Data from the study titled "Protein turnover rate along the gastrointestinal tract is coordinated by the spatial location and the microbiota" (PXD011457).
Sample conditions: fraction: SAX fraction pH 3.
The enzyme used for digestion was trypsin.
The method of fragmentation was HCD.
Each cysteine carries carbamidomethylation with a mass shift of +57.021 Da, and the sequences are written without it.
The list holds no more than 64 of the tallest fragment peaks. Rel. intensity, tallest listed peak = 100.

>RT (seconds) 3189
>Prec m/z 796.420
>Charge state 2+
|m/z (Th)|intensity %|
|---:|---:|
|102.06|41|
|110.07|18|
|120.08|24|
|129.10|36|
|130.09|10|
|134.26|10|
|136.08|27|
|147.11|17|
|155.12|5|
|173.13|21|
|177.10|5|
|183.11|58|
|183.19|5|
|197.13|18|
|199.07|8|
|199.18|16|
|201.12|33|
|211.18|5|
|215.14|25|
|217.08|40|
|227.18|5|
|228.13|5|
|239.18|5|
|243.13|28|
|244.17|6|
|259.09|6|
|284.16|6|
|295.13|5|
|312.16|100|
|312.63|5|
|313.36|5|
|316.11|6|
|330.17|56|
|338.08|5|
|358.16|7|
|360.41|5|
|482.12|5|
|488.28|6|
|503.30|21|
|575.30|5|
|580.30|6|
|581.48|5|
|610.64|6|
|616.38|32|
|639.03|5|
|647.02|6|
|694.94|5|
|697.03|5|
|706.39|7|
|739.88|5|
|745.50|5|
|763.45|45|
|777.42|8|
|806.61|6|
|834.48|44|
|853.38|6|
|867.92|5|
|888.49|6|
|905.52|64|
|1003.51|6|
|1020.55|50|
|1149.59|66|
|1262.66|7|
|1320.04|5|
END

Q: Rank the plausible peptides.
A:
1. ISEIEDAAFLAREK - very strong, 99%

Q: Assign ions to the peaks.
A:
y1	147.11
y4	503.30
y5	616.38
y6	763.45
y7	834.48
y8	905.52
y9	1020.55
y10	1149.59
y10²⁺	575.30
y11	1262.66
y13²⁺	739.88
b2	201.12
b3	330.17
y1-H2O	129.10
y1-NH3	130.09
y8-NH3	888.49
y9-NH3	1003.51
b2-H2O	183.11
b3-H2O	312.16
a2	173.13
int. SE-H2O	199.07
int. EI-CO	215.14
int. SE	217.08
int. EI	243.13
int. EDA	316.11
int. IED	358.16
Imm-E	102.06
Imm-F	120.08

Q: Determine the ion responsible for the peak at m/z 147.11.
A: What appears at m/z 147.11 is y1, namely the last residue (K), charge 1+.